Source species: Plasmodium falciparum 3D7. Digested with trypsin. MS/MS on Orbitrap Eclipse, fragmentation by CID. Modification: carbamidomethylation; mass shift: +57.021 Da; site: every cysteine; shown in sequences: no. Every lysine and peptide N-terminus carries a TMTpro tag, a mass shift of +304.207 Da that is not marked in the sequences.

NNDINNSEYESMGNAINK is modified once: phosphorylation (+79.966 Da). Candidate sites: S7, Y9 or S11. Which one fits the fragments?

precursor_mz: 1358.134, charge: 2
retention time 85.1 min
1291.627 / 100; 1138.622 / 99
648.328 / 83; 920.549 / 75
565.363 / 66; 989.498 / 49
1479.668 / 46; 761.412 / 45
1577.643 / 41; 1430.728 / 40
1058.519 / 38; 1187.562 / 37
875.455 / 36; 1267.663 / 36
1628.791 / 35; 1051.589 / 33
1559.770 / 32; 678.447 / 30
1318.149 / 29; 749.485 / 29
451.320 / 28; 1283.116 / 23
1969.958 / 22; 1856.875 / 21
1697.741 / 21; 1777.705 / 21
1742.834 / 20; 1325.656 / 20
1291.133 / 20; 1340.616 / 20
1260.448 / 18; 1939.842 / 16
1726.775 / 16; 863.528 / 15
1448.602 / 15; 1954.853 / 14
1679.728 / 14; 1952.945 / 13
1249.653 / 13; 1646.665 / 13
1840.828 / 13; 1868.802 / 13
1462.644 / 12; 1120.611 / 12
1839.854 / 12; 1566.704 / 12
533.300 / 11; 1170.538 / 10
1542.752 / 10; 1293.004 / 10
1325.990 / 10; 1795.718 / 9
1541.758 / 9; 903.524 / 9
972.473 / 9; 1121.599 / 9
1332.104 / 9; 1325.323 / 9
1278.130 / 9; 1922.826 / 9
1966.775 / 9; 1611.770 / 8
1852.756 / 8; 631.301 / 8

y10 at 1430.728 and y11 at 1559.770 can be matched with the modification on S7, but not with it on Y9. There is a fit between y8 at 1138.622, y10 at 1430.728 and b10 at 1577.643 and S7, and none between y8 at 1138.622, y10 at 1430.728 and b10 at 1577.643 and S11. The site is S7, that is, NNDINNS(+79.97)EYESMGNAINK.

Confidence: near certain, 99%
Fragment assignments: 451.320 = y1; 565.363 = y2; 678.447 = y3; 749.485 = y4; 863.528 = y5; 920.549 = y6; 1051.589 = y7; 1138.622 = y8; 1267.663 = y9; 1430.728 = y10; 1559.770 = y11; 1726.775 = y12; 1954.853 = y14; 533.300 = b2; 648.328 = b3; 761.412 = b4; 875.455 = b5; 989.498 = b6; 1448.602 = b9; 1577.643 = b10; 1795.718 = b12; 1966.775 = b14; 903.524 = y6-NH3; 1120.611 = y8-H2O; 1121.599 = y8-NH3; 1249.653 = y9-H2O; 1541.758 = y11-H2O; 1542.752 = y11-NH3; 1628.791 = y12-H3PO4; 1742.834 = y13-H3PO4; 1856.875 = y14-H3PO4; 1969.958 = y15-H3PO4; 631.301 = b3-NH3; 972.473 = b6-NH3; 1058.519 = b7-H3PO4; 1187.562 = b8-H3PO4; 1479.668 = b10-H3PO4; 1566.704 = b11-H3PO4; 1646.665 = b11-H2O; 1697.741 = b12-H3PO4; 1777.705 = b12-H2O; 1868.802 = b14-H3PO4; 1939.842 = b15-H3PO4